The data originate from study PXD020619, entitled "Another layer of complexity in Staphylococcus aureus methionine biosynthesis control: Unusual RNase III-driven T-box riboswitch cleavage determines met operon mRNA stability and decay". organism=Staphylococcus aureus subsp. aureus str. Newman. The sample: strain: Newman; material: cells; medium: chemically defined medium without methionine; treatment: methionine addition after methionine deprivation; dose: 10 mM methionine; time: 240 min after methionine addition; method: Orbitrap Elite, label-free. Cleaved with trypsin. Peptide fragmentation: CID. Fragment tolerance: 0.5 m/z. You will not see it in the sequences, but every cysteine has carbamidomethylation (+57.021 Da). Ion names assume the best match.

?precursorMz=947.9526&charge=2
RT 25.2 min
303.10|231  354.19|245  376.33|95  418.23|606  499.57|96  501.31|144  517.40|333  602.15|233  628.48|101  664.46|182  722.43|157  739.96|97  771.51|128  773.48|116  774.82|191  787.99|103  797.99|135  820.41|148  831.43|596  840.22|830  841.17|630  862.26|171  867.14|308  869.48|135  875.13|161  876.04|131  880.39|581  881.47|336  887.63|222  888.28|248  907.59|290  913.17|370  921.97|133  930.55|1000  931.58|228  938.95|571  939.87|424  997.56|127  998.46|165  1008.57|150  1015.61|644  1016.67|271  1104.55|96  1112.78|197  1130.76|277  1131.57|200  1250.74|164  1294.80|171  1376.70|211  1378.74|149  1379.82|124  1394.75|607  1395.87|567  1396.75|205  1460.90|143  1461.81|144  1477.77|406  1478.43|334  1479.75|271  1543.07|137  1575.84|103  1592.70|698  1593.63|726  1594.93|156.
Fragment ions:
840.22 → y14^2+
1593.63 → b13 M+1
1592.70 → b13
1015.61 → y9
1394.75 → y12
418.23 → y4
880.39 → b7
938.95 → prec-H2O^2+
1395.87 → y12 M+1
1477.77 → b12
881.47 → b7 M+1
517.40 → y5
1130.76 → y10
1016.67 → y9 M+1
354.19 → b3
303.10 → y3
887.63 → y8
1376.70 → y12-H2O
1131.57 → y10 M+1
1250.74 → b10
875.13 → b15^2+
1008.57 → b8
1378.74 → b11
501.31 → b4
869.48 → y8-H2O
771.51 → y13^2+
997.56 → y9-H2O
1379.82 → b11 M+1
773.48 → y7
628.48 → y6-NH3
1104.55 → b9-H2O
Possible sequences:
  SEHFTYDKNQQVN(+0.98)GVK, probability 0.98
Monoisotopic mass: 1893.8857 Da; Error: +2.6 ppm; Intensity explained: 56%; Bonds covered: 12 of 15; Organism: Staphylococcus aureus; Neutral mass: 1893.891 Da